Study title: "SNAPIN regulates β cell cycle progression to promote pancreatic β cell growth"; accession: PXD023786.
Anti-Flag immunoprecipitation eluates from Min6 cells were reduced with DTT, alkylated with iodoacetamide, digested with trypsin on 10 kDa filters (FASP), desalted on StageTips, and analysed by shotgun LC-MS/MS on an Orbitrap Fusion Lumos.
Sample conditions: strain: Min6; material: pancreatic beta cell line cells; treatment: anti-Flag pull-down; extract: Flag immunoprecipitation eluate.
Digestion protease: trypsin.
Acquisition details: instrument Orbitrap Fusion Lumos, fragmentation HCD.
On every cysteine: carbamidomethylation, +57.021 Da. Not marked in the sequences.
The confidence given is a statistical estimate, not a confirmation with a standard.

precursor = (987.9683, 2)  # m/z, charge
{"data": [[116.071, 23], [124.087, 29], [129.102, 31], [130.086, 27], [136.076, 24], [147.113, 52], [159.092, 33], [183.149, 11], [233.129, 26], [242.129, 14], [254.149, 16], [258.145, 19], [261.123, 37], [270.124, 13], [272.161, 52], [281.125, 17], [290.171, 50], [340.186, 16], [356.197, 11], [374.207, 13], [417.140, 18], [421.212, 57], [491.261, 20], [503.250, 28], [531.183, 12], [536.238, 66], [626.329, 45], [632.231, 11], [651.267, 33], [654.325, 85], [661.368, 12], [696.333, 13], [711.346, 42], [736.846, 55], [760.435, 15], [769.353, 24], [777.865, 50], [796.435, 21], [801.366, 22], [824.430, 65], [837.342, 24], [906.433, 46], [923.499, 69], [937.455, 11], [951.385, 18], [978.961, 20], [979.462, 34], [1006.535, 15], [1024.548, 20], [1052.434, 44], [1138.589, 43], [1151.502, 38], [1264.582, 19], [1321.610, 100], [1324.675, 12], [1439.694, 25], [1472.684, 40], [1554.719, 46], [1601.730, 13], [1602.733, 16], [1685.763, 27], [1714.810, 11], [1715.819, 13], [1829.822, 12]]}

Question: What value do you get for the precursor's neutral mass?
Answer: 1973.922 Da = 2 × (m/z − 1.00728).

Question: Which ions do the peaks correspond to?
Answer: {"b11-NH3 2+": 654.325, "b8": 923.499, "y4": 536.238, "y3": 421.212, "y12 2+": 736.846, "y1": 147.113, "y2-H2O": 272.161, "y2": 290.171, "b13 2+": 777.865, "b13": 1554.719, "y15 2+": 906.433, "y8": 1052.434, "b10": 1138.589, "b12-H2O 2+": 711.346, "y12": 1472.684, "b2": 261.123, "precursor-NH3 2+": 979.462, "y5": 651.267, "imm. W": 159.092, "y1-H2O": 129.102, "b4": 503.250, "b14": 1685.763, "y1-NH3": 130.086, "a2": 233.129, "b12": 1439.694, "b13-NH3 2+": 769.353, "y6": 837.342, "imm. Y": 136.076, "y13 2+": 801.366, "b9": 1024.548, "precursor-H2O 2+": 978.961, "internal WDD": 417.140, "y7": 951.385, "internal PIE": 340.186, "y13 isotope": 1602.733, "b9-H2O": 1006.535, "y13": 1601.730, "y14 isotope": 1715.819, "b3": 374.207, "internal NWDD": 531.183, "b11": 1324.675, "b3-H2O": 356.197, "y14": 1714.810}

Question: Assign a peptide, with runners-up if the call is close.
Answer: YPIEHGIITNWDDME[Methyl]K (90%)

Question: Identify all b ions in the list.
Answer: b2, b3, b4, b8, b9, b10, b11, b12, b13 and b14.

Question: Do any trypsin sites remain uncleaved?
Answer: No.